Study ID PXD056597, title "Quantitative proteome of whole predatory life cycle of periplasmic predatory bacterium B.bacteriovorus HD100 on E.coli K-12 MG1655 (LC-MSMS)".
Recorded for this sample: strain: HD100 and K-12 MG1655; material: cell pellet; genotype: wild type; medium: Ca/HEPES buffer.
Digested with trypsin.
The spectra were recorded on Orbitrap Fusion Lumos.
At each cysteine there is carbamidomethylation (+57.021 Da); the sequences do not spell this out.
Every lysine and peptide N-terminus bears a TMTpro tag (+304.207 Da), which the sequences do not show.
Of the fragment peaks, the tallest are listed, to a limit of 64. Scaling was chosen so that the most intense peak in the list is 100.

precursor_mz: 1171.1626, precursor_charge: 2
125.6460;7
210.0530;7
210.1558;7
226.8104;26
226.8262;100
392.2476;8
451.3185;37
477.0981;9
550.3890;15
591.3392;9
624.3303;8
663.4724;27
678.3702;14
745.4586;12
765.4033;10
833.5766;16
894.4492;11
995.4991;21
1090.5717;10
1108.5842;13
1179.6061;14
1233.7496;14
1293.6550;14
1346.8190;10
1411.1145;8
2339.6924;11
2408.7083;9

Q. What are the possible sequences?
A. SAQSSETIANNTGILVK
Reliability: 0.99

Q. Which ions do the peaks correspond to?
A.
ion	m/z
b1	392.2476
y1	451.3185
y2	550.3890
b3	591.3392
y3	663.4724
b4	678.3702
b5	765.4033
y5	833.5766
b6	894.4492
b7	995.4991
b8-H2O	1090.5717
b8	1108.5842
b9	1179.6061
y9	1233.7496
b10	1293.6550
y10	1346.8190

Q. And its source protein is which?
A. Methyl-accepting chemotaxis protein (mcpA, Q6MJE7), residues 686 to 702.

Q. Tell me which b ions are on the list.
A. b1, b3, b4, b5, b6, b7, b8, b9 and b10.